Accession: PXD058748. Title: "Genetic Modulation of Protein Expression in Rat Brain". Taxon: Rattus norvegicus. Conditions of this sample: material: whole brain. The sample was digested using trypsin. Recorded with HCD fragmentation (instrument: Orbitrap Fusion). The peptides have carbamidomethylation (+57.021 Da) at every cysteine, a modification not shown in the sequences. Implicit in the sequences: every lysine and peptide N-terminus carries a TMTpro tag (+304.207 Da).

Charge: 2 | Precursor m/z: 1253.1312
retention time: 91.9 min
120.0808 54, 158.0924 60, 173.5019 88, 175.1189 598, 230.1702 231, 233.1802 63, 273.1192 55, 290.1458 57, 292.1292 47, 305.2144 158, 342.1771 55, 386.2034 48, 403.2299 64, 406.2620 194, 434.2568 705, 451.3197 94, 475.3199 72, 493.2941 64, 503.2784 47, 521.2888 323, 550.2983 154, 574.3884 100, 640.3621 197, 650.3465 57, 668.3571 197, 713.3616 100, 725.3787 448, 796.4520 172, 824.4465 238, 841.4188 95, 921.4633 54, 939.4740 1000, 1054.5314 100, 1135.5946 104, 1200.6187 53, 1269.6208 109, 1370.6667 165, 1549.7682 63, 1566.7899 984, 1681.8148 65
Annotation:
m/z 175.1189: y1+
m/z 290.1458: y2+
m/z 403.2299: y3+
m/z 550.2983: y4+
m/z 713.3616: y5+
m/z 841.4188: y6+
m/z 1054.5314: y8+
m/z 1269.6208: y10+
m/z 1370.6667: y11+
m/z 1566.7899: y13+
m/z 1681.8148: y14+
m/z 434.2568: b1+
m/z 521.2888: b2+
m/z 668.3571: b3+
m/z 725.3787: b4+
m/z 824.4465: b5+
m/z 939.4740: b6+
m/z 1135.5946: b8+
m/z 158.0924: y1-NH3+
m/z 273.1192: y2-NH3+
m/z 386.2034: y3-NH3+
m/z 1549.7682: y13-NH3+
m/z 503.2784: b2-H2O+
m/z 650.3465: b3-H2O+
m/z 921.4633: b6-H2O+
m/z 406.2620: a1+
m/z 493.2941: a2+
m/z 640.3621: a3+
m/z 796.4520: a5+
m/z 292.1292: internal-QY
m/z 342.1771: internal-QNV
m/z 120.0808: Imm-F
m/z 305.2144: intact tag
Candidate: ESFGVDPVTSQNVQYFLDR (99%)
PTMs: only the fixed ones
Elemental formula: C106[13C]7H170N26[15N]2O36
Monoisotopic mass: 2504.2508 Da
Mass error: -1.2 ppm
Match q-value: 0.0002
Protein: [Pyruvate dehydrogenase (acetyl-transferring)] kinase isozyme 1, mitochondrial (Pdk1, Q63065)
Protein positions: 165-183
Taxon: Rattus norvegicus
Residues whose order the peaks leave open: P7-V8, S10-Q11, N12-V13